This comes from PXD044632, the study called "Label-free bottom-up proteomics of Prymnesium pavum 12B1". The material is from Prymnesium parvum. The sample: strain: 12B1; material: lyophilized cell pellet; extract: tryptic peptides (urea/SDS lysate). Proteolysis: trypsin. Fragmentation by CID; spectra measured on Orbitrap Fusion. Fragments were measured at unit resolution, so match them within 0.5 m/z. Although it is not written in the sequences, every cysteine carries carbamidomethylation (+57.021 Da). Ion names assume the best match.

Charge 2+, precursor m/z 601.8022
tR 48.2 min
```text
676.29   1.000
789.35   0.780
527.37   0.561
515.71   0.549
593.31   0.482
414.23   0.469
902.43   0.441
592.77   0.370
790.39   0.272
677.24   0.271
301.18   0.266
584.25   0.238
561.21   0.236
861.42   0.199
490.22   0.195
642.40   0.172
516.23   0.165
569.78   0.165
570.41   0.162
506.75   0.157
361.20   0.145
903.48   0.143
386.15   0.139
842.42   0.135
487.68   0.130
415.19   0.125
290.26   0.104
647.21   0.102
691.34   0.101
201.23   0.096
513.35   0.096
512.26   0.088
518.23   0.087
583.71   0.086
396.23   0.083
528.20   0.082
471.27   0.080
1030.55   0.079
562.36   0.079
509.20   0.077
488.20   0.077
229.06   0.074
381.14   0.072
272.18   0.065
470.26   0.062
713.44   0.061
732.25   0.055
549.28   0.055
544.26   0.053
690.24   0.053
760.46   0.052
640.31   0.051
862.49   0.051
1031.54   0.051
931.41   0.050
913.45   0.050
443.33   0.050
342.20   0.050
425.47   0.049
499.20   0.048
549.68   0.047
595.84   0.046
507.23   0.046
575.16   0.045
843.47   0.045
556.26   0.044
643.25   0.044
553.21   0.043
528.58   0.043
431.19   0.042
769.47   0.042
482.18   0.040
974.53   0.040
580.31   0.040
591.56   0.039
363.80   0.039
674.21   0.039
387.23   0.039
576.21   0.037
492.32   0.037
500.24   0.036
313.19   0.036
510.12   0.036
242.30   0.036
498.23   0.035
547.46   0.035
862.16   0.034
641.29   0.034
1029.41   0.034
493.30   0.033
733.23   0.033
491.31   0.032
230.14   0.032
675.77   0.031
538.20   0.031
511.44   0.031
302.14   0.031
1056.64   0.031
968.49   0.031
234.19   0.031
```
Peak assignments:
y6	676.29
y7	789.35
b5	527.37
y9 2+	515.71
b4	414.23
y8	902.43
parent-H2O 2+	592.77
y7 isotope	790.39
y6 isotope	677.24
b3	301.18
y5	561.21
y4	490.22
b6	642.40
y9-H2O 2+	506.75
y3	361.20
y8 isotope	903.48
a4 or y7-H2O 2+	386.15
b8	842.42
b4 isotope	415.19
y2	290.26
b4-H2O	396.23
b5 isotope	528.20
y9	1030.55
y5 isotope	562.36
b7	713.44
y5-NH3	544.26
y9 isotope	1031.54
b9	913.45
b8 isotope	843.47
b6 isotope	643.25
y4 isotope	491.31
Peptide: TAQLIDAEADR
Reliability: near certain, 99%
PTMs: none
Elemental formula: C49H83N15O20
Calculated mass: 1201.5939 Da
Explained intensity: 61%
Cleavages seen: 8 of 10
From protein: AAA+ ATPase domain-containing protein (AB1Y20_020732, A0AB34JW07)
Residues: 663-673
Species: Prymnesium parvum
Observed mass: 1201.590 Da